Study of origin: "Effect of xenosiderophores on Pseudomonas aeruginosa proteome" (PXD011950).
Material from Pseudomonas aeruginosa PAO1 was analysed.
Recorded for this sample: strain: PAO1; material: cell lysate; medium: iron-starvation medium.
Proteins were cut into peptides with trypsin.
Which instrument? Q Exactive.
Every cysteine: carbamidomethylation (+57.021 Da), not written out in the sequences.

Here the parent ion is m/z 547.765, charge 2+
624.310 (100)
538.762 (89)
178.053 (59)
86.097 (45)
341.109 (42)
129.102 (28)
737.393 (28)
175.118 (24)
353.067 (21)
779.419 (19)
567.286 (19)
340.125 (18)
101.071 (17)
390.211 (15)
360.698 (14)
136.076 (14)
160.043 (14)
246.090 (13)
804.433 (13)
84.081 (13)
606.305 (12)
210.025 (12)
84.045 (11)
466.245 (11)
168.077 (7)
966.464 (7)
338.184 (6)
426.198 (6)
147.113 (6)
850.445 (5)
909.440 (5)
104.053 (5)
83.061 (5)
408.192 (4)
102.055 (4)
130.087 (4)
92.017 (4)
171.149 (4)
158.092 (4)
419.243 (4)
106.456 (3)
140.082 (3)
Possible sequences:
1. QGGDIGTQYR (high)
Mods: none
Elemental formula: C45H71N15O17
Calculated monoisotopic mass: 1093.5152 Da
Backbone bonds with an ion: 8 of 9
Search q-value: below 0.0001
Identified fragments:
84.045,imm. Q-NH3
86.097,imm. L/I
101.071,a1
136.076,imm. Y
158.092,a2
168.077,b2-H2O
175.118,y1
338.184,y2
340.125,b4-H2O
341.109,b4-NH3
466.245,y3
538.762,precursor-H2O²⁺
567.286,y4
606.305,y5-H2O
624.310,y5
737.393,y6
909.440,y8
966.464,y9